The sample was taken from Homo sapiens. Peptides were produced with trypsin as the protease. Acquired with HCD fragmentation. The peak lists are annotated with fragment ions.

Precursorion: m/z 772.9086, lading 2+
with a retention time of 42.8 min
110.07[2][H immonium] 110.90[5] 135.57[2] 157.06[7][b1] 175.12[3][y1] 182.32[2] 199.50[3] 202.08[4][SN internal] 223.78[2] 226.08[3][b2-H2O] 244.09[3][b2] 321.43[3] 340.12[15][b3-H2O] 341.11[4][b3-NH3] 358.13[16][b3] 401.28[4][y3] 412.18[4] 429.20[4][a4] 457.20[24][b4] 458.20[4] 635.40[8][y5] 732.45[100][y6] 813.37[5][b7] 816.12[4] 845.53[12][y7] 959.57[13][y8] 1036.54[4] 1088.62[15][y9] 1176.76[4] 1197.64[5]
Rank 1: [Acetyl]-NSNVENLPPHIIR
Probability: 99%
Also possible: nothing close
Modifications: acetylation on the N-terminus | Formula: C67H109N21O21 | Intensity explained: 85% | Backbone bonds with an ion: 10 of 12 | Source protein: Ubiquitin-conjugating enzyme E2 S (UBE2S, Q16763) | Species: Homo sapiens | Precursor neutral mass: 1543.803 Da | Stretches of unproven order: P9-H10